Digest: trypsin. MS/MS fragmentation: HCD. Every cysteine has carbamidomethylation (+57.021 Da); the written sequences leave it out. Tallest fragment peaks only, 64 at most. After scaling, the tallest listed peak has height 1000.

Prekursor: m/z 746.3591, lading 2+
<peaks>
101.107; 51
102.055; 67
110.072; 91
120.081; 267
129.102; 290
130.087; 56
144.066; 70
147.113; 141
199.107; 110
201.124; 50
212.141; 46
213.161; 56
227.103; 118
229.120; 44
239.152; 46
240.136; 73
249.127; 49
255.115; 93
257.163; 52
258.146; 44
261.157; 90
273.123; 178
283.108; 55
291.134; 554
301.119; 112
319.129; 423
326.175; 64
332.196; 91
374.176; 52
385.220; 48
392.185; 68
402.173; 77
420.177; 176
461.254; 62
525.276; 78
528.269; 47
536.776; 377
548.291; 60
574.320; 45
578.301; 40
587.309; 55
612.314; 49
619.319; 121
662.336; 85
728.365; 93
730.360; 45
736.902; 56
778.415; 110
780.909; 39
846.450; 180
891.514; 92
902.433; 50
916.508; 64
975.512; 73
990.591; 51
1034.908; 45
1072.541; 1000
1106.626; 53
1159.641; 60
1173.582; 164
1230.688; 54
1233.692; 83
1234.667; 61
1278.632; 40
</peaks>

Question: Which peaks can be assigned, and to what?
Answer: 101.107 -> imm(K), 102.055 -> imm(E), 120.081 -> imm(F), 129.102 -> y1-H2O, 130.087 -> y1-NH3, 144.066 -> a1, 147.113 -> y1, 199.107 -> int. TP, 201.124 -> int. EV-CO, 227.103 -> int. PE, 229.120 -> int. EV, 257.163 -> y2-H2O, 258.146 -> y2-NH3, 291.134 -> a2, 301.119 -> b2-H2O, 319.129 -> b2, 392.185 -> a3, 420.177 -> b3, 461.254 -> y3, 528.269 -> y9-NH3++, 536.776 -> y9++, 548.291 -> y4, 578.301 -> y10-H2O++, 619.319 -> y5, 730.360 -> y6-NH3, 846.450 -> y7, 1072.541 -> y9, 1173.582 -> y10

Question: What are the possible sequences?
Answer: [+42.0106]-EFTPEVQASWQK [99%]

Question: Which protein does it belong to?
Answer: Hemoglobin subunit gamma-2 (HBG2, P69892), residues 122 to 133; number of other genes with the same peptide: 1.

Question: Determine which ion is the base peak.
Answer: The ion observed at m/z 1072.541 is y9. It represents the last 9 residues (PEVQASWQK), charge 1+.

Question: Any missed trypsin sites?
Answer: The peptide contains none.

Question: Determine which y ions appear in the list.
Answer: y1, y3, y4, y5, y7, y9 and y10.